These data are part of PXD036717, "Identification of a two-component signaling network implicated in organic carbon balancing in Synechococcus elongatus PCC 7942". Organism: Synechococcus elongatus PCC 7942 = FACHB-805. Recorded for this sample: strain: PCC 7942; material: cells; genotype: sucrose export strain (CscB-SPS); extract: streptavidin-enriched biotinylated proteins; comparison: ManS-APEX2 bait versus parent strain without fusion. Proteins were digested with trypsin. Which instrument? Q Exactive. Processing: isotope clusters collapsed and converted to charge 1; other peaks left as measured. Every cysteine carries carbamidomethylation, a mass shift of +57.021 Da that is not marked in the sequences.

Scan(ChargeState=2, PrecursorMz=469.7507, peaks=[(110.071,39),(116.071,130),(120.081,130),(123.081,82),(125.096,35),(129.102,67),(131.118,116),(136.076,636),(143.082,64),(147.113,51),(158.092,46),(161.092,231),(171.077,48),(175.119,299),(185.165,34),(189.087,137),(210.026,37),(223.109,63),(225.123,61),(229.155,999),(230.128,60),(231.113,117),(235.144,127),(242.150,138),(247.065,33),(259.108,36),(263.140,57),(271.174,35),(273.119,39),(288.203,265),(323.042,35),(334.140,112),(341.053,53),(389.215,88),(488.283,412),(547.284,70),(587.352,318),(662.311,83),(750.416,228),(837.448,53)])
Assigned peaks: 175.119 is y1 +R, 389.215 is y3 +VD, 488.283 is y4 +V, 587.352 is y5 +V, 750.416 is y6 +Y, 837.448 is y7 +S, 189.087 is b2 +TS, 158.092 is y1-NH3, 273.119 is y2-NH3, 171.077 is b2-H2O, 334.140 is b3-H2O, 161.092 is a2, 235.144 is int. YV-CO, 263.140 is int. YV, 136.076 is Y immonium
First choice: TSYVVVDR
Probability: 99%
Elemental formula: C41H67N11O14; Error: -0.1 ppm; Backbone bonds with an ion: 6 of 7; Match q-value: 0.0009; Residues whose order the peaks leave open: V6-D7